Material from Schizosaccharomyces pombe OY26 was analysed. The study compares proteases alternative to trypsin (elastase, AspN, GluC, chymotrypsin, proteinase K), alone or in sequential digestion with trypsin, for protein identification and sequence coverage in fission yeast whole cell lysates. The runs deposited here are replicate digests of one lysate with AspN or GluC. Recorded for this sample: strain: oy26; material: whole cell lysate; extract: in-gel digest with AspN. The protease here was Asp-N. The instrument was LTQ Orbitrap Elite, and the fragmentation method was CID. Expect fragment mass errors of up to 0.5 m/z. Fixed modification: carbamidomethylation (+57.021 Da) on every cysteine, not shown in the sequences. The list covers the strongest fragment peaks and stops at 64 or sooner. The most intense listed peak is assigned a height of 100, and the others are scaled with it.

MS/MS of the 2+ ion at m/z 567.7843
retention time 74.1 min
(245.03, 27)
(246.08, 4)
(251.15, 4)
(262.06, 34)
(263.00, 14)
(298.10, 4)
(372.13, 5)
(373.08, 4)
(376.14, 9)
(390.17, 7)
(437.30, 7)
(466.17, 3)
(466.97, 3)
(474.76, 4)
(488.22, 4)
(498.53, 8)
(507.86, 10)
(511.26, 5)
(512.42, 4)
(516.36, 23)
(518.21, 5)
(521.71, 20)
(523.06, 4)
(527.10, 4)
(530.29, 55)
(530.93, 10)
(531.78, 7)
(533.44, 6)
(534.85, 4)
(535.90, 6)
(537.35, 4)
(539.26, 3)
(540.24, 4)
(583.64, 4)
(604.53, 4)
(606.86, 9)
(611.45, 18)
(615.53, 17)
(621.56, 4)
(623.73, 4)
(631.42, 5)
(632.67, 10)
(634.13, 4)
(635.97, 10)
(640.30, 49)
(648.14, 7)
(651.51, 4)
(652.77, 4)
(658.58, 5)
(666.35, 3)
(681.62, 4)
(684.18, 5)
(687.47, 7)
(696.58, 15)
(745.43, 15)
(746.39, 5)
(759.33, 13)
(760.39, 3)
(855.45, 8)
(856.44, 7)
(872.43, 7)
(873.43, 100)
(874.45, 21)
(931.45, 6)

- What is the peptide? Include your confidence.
  DM[Oxidation]IKQLQWG
Assignment confidence: 0.99

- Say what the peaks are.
  y(2) 262.06
y(3) 390.17
y(6) 759.33
y(7) 872.43
b(3) 376.14
b(6) 745.43
b(7) 873.43
b(8)²⁺ 530.29
y(3)-H2O 372.13
b(2)-H2O 245.03
b(6) 13C 746.39
y(6) 13C 760.39
b(7) 13C 874.45

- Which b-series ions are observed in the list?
  b3, b6, b7 and b8.

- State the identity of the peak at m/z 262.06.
  At m/z 262.06 the ion is y(2), which denotes the last 2 residues (WG), charge 1+.